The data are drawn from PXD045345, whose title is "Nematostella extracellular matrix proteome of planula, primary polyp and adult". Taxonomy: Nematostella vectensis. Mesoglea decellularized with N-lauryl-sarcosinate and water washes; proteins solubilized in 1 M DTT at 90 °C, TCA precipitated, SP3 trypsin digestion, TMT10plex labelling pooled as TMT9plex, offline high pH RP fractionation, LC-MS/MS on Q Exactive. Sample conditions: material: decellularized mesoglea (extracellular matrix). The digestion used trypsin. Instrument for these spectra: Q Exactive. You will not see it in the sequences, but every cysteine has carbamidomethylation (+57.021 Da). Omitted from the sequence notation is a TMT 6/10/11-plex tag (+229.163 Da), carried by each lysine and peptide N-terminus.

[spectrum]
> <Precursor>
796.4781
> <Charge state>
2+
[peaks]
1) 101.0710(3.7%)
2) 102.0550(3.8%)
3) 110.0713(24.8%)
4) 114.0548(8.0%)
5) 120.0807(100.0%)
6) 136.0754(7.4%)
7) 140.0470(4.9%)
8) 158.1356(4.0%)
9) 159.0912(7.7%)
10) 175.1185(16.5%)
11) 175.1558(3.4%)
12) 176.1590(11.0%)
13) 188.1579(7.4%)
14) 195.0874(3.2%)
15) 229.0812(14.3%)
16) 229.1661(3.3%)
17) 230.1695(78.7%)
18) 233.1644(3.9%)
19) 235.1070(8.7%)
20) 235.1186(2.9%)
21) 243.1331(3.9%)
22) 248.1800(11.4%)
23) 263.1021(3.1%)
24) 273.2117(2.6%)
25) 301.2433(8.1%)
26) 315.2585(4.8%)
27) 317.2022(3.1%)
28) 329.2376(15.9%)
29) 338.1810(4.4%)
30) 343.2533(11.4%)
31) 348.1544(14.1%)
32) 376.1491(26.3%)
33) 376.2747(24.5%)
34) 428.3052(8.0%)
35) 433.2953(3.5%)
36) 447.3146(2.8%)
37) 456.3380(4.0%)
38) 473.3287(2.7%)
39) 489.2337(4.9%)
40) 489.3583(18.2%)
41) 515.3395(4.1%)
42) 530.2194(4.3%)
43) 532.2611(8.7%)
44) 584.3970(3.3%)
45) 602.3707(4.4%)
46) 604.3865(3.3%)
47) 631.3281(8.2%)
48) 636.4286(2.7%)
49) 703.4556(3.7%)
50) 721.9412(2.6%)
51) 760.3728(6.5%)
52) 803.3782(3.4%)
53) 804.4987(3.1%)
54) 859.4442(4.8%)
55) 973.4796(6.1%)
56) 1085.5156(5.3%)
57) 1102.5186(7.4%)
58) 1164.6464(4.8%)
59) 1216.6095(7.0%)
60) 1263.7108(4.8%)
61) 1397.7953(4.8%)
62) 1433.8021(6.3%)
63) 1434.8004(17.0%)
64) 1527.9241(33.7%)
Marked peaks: [(376.2747, "y1"), (489.3583, "y2"), (604.3865, "y3"), (703.4556, "y4"), (804.4987, "y5"), (1164.6464, "y8"), (1263.7108, "y9"), (329.2376, "b1"), (428.3052, "b2"), (515.3395, "b3"), (602.3707, "b4"), (301.2433, "a1"), (159.0912, "immonium W"), (230.1695, "cleaved tag")]
Match: VVSSWTVDLK - very strong, 99%
Monoisotopic mass: 1590.9387 Da
Error: +1.9 ppm
Bonds covered: 9 of 9
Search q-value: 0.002
Protein: Peroxisomal multifunctional enzyme type 2 (NEMVEDRAFT_v1g217427, A7STV7)
Position in protein: 648-657
Organism: Nematostella vectensis
Neutral mass: 1590.942 Da
Order not fixed by the main ion series: none